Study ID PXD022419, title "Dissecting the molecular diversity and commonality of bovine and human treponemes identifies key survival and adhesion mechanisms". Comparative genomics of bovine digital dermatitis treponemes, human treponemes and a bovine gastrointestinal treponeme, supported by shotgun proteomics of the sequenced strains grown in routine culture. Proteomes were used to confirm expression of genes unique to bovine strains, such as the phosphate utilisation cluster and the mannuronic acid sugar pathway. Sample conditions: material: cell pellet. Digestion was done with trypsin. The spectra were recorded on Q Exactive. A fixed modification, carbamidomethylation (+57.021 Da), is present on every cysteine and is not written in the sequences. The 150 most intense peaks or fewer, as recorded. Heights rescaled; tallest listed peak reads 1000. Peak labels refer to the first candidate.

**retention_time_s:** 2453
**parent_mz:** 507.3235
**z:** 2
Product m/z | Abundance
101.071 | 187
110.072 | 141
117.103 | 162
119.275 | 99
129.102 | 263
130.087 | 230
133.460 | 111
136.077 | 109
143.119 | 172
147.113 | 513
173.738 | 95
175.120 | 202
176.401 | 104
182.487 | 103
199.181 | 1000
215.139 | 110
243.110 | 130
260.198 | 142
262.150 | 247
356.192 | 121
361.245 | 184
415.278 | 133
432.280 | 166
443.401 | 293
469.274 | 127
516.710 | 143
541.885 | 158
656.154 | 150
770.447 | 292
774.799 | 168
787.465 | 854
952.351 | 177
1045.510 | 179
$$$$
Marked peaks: 147.11 is y1, 260.20 is y2, 361.25 is y3, 432.28 is y4, 787.47 is y7, 469.27 is b4, 129.10 is y1-H2O, 130.09 is y1-NH3, 770.45 is y7-NH3, 199.18 is a2, 215.14 is int. TI, 243.11 is int. QN, 356.19 is int. LQN, 101.07 is immonium Q
First choice: ILQNIATIK (prob. 0.99)
PTMs: none; Molecular formula: C46H84N12O13; Calculated monoisotopic mass: 1012.6281 Da; Error: +4.3 ppm; Intensity explained: 59%; Cleavages seen: 6 of 8; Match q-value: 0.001; Source protein: Methyl-accepting chemotaxis protein (HMPREF9195_00846, A0AA87NRC0); Neutral mass: 1012.632 Da; Residues whose order the peaks leave open: Q3-N4